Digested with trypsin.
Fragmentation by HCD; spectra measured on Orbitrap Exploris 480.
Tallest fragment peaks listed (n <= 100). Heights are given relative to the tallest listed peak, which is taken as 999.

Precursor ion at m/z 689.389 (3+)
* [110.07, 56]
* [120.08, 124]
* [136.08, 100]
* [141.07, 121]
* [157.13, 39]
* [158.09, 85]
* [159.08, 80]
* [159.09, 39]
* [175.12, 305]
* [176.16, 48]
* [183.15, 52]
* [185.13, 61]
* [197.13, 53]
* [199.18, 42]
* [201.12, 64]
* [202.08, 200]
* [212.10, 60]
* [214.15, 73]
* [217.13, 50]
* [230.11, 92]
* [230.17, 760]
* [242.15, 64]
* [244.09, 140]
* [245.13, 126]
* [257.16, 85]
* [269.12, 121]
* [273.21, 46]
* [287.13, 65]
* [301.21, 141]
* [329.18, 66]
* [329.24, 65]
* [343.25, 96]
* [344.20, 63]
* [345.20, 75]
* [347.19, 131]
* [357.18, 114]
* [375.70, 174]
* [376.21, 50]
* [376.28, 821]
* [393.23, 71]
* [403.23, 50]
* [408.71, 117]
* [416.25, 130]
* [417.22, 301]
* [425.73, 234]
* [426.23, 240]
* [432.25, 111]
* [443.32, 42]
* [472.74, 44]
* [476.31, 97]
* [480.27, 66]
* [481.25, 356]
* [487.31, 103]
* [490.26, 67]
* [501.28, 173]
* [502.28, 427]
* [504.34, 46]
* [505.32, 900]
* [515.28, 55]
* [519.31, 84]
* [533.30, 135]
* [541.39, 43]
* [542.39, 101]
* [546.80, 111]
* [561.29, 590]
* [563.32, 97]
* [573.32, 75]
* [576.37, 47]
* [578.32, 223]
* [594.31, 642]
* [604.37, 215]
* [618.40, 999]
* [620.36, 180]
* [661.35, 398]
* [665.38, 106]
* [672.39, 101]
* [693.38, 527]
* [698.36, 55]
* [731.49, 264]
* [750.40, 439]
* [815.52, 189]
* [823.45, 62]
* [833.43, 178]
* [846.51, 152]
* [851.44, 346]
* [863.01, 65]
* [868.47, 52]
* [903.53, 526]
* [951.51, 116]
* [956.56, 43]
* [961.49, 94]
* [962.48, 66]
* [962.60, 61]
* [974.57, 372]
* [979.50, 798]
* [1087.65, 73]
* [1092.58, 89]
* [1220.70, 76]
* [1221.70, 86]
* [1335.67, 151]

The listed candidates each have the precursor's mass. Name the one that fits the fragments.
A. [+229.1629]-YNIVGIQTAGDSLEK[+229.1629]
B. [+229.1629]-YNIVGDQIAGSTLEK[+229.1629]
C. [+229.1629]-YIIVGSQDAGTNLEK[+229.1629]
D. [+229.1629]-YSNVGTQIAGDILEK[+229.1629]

D, sequence [+229.1629]-YSNVGTQIAGDILEK[+229.1629].

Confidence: 99%
Matched peaks: 136.08: imm Y, 141.07: internal GT-H2O, 157.13: internal IA-CO, 159.08: internal GT, 185.13: internal IA, 212.10: internal TQ-H2O, 214.15: internal QI-CO, 230.11: internal TQ, 230.17: cleaved tag, 242.15: internal QI, 244.09: internal AGD, 269.12: internal GTQ-H2O, 287.13: internal GTQ, 357.18: internal IAGD, 376.28: y1, 393.23: b1, 480.27: b2, 487.31: y2-H2O, 505.32: y2, 594.31: b3, 618.40: y3, 665.38: a4, 693.38: b4, 731.49: y4, 750.40: b5, 823.45: a6, 833.43: b6-H2O, 846.51: y5, 851.44: b6, 903.53: y6, 951.51: a7, 956.56: y7-H2O, 961.49: b7-H2O, 962.48: b7-NH3, 974.57: y7, 979.50: b7, 1087.65: y8, 1092.58: b8, 1335.67: b11